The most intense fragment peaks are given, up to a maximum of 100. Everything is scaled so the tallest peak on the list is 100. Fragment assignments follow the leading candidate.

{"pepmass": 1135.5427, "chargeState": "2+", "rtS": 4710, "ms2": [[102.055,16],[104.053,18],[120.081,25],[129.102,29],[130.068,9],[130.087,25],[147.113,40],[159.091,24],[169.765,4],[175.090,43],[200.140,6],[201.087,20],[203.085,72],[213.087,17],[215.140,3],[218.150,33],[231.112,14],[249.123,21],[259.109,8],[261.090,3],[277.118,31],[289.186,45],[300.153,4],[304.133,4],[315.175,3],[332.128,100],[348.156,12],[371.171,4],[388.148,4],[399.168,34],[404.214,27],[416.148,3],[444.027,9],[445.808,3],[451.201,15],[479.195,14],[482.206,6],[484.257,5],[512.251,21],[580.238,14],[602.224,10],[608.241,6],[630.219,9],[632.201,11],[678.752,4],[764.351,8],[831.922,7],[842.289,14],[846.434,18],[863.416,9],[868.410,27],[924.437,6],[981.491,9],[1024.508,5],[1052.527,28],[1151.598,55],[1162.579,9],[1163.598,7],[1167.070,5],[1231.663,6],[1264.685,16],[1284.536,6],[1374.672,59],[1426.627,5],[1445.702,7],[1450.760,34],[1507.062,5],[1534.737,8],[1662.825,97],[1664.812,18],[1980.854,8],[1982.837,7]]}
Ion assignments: y1 at 147.113, y2 at 218.150, y3 at 289.186, y10 at 868.410, y11 at 981.491, y12 at 1052.527, y13 at 1151.598, y14 at 1264.685, y15 at 1450.760, y17 at 1662.825, y17++ at 831.922, b2 at 203.085, b3 at 332.128, b4 at 479.195, b5 at 608.241, y1-H2O at 129.102, y1-NH3 at 130.087, y2-H2O at 200.140, a2 at 175.090, a3 at 304.133, a4 at 451.201, a5 at 580.238, int. AE at 201.087, int. PD at 213.087, int. EF-CO at 249.123, int. EF-H2O at 259.109, int. EF at 277.118, int. AEF at 348.156, int. PDW at 399.168, int. PDWI at 512.251, immonium E at 102.055, immonium M at 104.053, immonium F at 120.081, immonium W at 159.091
Likeliest peptide: MAEFEPDWIVAIGGGSALDAAK plus a sodium ion in place of a proton (+21.982 Da), site not determined
Probability: 90%
Neutral mass: 2269.071 Da

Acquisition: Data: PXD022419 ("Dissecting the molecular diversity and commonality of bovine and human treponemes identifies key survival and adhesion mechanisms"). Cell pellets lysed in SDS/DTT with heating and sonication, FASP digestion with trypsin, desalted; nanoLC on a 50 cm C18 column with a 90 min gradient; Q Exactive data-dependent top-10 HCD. The sample: material: cell pellet. Proteolytic enzyme: trypsin. Measurements were performed with Q Exactive as the instrument.